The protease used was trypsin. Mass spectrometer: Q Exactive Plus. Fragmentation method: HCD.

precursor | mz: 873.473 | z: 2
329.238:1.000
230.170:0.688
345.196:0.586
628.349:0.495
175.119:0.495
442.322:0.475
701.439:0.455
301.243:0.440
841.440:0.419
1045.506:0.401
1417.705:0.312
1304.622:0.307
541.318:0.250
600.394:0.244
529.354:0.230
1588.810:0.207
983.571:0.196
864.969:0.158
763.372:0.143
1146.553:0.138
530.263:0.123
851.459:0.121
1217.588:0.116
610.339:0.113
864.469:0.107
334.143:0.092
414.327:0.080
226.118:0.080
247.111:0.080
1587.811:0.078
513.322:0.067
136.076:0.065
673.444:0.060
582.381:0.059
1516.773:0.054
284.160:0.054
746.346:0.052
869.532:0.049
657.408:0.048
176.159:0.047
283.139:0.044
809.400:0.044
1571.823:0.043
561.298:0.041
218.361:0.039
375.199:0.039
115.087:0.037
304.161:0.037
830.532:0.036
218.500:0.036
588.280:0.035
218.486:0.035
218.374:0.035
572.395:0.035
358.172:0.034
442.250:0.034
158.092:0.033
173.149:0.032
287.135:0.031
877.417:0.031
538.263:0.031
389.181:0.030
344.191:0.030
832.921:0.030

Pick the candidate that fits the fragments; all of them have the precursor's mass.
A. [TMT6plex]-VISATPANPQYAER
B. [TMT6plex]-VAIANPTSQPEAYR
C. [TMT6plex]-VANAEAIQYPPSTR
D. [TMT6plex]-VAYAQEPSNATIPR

Option A: [TMT6plex]-VISATPANPQYAER. Match counts for b and y ions: 19 for A, 7 for B, 4 for C and 4 for D.

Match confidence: 0.99
Labelled peaks:
329.238: b1
230.170: tag ion
175.119: y1
442.322: b2
701.439: b5
301.243: a1
1045.506: y9
1417.705: y13
1304.622: y12
600.394: b4
529.354: b3
983.571: b8
864.969: precursor-H2O++ M+1
763.372: y6
1146.553: y10
1217.588: y11
864.469: precursor-H2O++
414.327: a2
226.118: internal-PQ
136.076: Y immonium
673.444: a5
582.381: b4-H2O
746.346: y6-NH3
869.532: b7
283.139: internal-PAN
1571.823: b13
375.199: y3
304.161: y2
572.395: a4
358.172: y3-NH3
158.092: y1-NH3
287.135: y2-NH3
877.417: y7
538.263: y4
389.181: internal-PQY